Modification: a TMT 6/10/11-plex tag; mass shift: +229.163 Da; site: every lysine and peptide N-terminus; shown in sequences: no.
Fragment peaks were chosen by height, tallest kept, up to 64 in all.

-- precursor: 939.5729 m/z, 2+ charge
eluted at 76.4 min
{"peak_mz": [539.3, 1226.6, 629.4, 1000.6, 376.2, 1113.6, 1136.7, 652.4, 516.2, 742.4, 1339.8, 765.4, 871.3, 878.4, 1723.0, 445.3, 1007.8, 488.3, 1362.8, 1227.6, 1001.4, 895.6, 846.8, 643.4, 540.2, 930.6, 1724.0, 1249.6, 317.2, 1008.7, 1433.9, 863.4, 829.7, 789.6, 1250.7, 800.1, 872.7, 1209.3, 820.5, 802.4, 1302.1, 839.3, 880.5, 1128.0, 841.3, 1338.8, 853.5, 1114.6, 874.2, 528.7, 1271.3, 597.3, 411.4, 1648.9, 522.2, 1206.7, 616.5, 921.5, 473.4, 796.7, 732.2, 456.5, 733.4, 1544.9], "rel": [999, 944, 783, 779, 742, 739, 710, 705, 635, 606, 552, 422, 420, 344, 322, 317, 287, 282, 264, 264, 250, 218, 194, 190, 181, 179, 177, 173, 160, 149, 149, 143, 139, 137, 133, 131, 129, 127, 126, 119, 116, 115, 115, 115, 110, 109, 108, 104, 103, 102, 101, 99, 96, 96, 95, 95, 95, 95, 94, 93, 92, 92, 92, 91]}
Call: SQALIEELLLYK
Certainty: confident
Other contenders: none
Modified residues: only the fixed ones
Calculated monoisotopic mass: 1877.1279 Da
Intensity explained: 72%
Protein match: Regulation of nuclear pre-mRNA domain-containing protein 2 (RPRD2, Q5VT52)
Organism: Homo sapiens
Measured neutral mass: 1877.131 Da
Order taken from the database: none
Labelled peaks: 317.2: b1, 376.2: y1, 445.3: b2, 488.3: a3, 516.2: b3, 539.3: y2, 540.2: y2 13C, 616.5: y8-H2O++, 629.4: b4, 652.4: y3, 742.4: b5, 765.4: y4, 853.5: b6-H2O, 871.3: b6, 878.4: y5, 930.6: precursor-H2O++, 1000.6: b7, 1001.4: b7 13C, 1113.6: b8, 1114.6: b8 13C, 1136.7: y7, 1226.6: b9, 1227.6: b9 13C, 1249.6: y8, 1250.7: y8 13C, 1339.8: b10, 1362.8: y9, 1433.9: y10, 1544.9: y11-NH3

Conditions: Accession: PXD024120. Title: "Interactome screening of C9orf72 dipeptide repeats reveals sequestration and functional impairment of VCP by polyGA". The sample under study is from Homo sapiens. Sample details: strain: HEK293T; material: cells; extract: streptavidin pull-down of biotinylated proteins; mixed conditions: BioID2 alone, BioID2-polyGP, -polyGA, -polyPA, -polyGR, -polyPR, pools. Proteins were cut into peptides with trypsin. Fragmentation by CID; spectra measured on Orbitrap Fusion Lumos. Expect fragment mass errors of up to 0.5 m/z.